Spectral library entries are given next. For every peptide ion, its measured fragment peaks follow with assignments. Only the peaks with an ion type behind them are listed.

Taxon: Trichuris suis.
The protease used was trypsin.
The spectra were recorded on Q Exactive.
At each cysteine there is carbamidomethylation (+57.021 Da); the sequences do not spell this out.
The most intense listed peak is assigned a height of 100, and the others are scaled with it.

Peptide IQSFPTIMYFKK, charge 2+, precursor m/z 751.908
104.053 (int. 11) imm. M
120.081 (int. 76) imm. F
129.103 (int. 100) y1-H2O
130.087 (int. 28) y1-NH3
136.076 (int. 77) imm. Y
147.113 (int. 45) y1
225.123 (int. 18) b2-NH3
242.150 (int. 45) b2
275.209 (int. 8) y2
311.172 (int. 22) b3-H2O
329.182 (int. 20) b3
422.276 (int. 11) y3
585.338 (int. 10) y4
1027.570 (int. 32) y8
1261.674 (int. 19) y10
How sure: 99%

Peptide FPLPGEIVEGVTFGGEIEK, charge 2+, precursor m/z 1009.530
147.113 (int. 43) y1
217.134 (int. 59) a2
245.129 (int. 100) b2
258.145 (int. 25) y2-H2O
276.158 (int. 15) y2
284.124 (int. 65) int PGE
358.215 (int. 22) b3
389.243 (int. 17) y3
397.207 (int. 47) int LPGE
496.278 (int. 22) int PGEIV
632.328 (int. 30) y6
641.331 (int. 15) b6
779.397 (int. 22) y7
830.931 (int. 21) y16²⁺
831.426 (int. 31) y16²⁺+i
880.444 (int. 49) y8
1000.522 (int. 18) prec-H2O²⁺
1036.535 (int. 52) y10
1147.560 (int. 16) y11-H2O
1165.575 (int. 56) y11
1264.646 (int. 47) y12
1660.847 (int. 62) y16
How sure: 99%

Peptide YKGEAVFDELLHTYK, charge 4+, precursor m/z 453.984
129.103 (int. 100) y1-H2O
130.087 (int. 30) y1-NH3
136.076 (int. 57) imm. Y
147.113 (int. 45) y1
258.108 (int. 25) int GEA
275.138 (int. 12) b5²⁺
292.166 (int. 16) b2
310.177 (int. 18) y2
352.196 (int. 12) int LHT
358.161 (int. 26) int DEL
386.204 (int. 30) int KGEA
392.146 (int. 29) int FDE
411.224 (int. 44) y3
443.245 (int. 19) y7-H2O²⁺
478.231 (int. 12) b4
509.763 (int. 18) y8²⁺
521.271 (int. 13) a5
530.273 (int. 33) y4-H2O
531.250 (int. 15) b5-H2O
548.282 (int. 59) y4
549.269 (int. 68) b5
583.299 (int. 12) y9²⁺
643.362 (int. 13) y5-H2O
648.335 (int. 25) b6
661.367 (int. 59) y5
774.453 (int. 34) y6
903.489 (int. 27) y7
1018.519 (int. 31) y8
How sure: 99%

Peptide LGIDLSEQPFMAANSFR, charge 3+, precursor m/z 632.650
143.118 (int. 7) a2
171.113 (int. 13) b2
175.119 (int. 32) y1
286.140 (int. 25) int GID
322.189 (int. 8) y2
327.131 (int. 7) int SEQ-H2O
342.201 (int. 15) int IDL
345.140 (int. 11) int SEQ
399.225 (int. 30) b4
409.220 (int. 13) y3
506.235 (int. 7) y4-NH3
512.310 (int. 10) b5
520.752 (int. 10) y9²⁺
523.266 (int. 24) y4
594.300 (int. 58) y5
665.336 (int. 100) y6
728.380 (int. 11) b7
796.376 (int. 98) y7
856.444 (int. 26) b8
943.449 (int. 28) y8
1040.500 (int. 53) y9
How sure: 99%

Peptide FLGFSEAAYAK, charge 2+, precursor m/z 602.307
84.045 (int. 3) imm. E-H2O
84.081 (int. 13) imm. K-NH3
86.097 (int. 72) imm. L/I
120.081 (int. 100) imm. F
129.102 (int. 17) y1-H2O
130.087 (int. 8) y1-NH3
136.076 (int. 13) imm. Y
143.118 (int. 3) int LG-CO
147.113 (int. 16) y1
171.113 (int. 3) int LG
200.140 (int. 3) y2-H2O
201.124 (int. 4) y2-NH3
218.150 (int. 15) y2
233.165 (int. 56) a2
261.159 (int. 13) b2
288.120 (int. 3) int SEA
292.129 (int. 2) int GFS
318.181 (int. 8) b3
359.156 (int. 3) int SEAA
381.213 (int. 11) y3
452.252 (int. 7) y4
523.286 (int. 5) y5
652.332 (int. 2) y6
739.363 (int. 9) y7
886.430 (int. 4) y8
943.452 (int. 24) y9
1056.533 (int. 3) y10
How sure: 99%